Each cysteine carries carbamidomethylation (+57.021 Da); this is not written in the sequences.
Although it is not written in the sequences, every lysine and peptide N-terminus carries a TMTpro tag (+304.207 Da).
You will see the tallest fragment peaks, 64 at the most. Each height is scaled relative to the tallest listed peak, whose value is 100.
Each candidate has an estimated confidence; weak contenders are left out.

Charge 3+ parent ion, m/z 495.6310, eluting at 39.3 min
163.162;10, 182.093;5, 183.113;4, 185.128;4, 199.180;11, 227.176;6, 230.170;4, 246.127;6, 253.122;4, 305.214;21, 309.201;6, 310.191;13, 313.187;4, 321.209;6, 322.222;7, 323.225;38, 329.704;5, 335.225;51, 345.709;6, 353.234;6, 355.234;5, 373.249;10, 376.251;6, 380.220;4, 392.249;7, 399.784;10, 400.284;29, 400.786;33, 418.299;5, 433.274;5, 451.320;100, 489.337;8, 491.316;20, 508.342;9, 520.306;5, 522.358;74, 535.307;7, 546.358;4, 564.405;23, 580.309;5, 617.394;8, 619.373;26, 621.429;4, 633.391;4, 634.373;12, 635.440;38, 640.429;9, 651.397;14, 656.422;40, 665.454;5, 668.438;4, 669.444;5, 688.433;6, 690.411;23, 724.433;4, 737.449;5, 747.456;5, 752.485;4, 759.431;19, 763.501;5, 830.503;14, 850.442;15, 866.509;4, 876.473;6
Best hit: SVQACLAK
Estimated probability: 99%
Monoisotopic mass: 1483.8678 Da | Explained intensity: 38% | Bonds covered: 7 of 7 | Source protein: DmX-like protein 2 (Dmxl2, Q8BPN8) | Taxon: Mus musculus | Residues the ladder does not order: none
Fragment matches:
305.214 whole tag
392.249 b1
451.320 y1
491.316 b2
522.358 y2
619.373 b3
635.440 y3
690.411 b4
850.442 b5
866.509 y5

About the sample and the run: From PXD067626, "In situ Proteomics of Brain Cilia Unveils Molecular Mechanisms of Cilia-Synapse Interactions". Sample: Mus musculus. Conditions of this sample: extract: streptavidin-enriched biotinylated proteins; fraction: fraction 8. Digestion: trypsin. Fragmentation used: HCD.